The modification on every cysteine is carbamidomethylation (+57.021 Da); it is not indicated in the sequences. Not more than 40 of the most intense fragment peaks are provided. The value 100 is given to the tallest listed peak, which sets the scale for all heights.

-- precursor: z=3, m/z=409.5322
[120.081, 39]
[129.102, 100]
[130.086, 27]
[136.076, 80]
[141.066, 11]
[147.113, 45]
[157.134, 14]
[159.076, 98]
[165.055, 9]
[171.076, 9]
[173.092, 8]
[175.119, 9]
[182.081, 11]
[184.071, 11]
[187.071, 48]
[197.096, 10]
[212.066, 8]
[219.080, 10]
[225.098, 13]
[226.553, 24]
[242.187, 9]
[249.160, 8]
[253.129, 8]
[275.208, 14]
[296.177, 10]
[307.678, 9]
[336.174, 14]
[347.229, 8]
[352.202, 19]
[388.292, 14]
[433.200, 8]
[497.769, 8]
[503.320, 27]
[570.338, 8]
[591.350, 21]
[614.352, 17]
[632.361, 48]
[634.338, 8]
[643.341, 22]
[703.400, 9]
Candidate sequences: {"DMSHIPLEER": "90%"}
Monoisotopic mass: 1225.5761 Da
Protein match: Uridine kinase (Ferpe_0500, H9UAU5)
Location: 41-50
Organism: Fervidobacterium pennivorans
Order taken from the database: D1-I5, P6-L7
Labelled peaks: 175.119 = y1; 433.200 = y3; 643.341 = y5; 219.080 = a2

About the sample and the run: The sample was prepared from Fervidobacterium pennivorans DSM 9078. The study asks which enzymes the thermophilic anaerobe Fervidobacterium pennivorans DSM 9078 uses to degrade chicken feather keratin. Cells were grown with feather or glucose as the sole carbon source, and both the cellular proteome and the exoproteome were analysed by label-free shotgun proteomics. Proteins were extracted by bead-beating, briefly run into SDS-PAGE as a single band, alkylated and digested with trypsin. Peptides were analysed on an Orbitrap Exploris 480 in data-dependent mode and quantified by spectral counting. Conditions of this sample: strain: DSM 9078; genome: CP003260. The sample was digested using trypsin. Instrument | Orbitrap Exploris 480.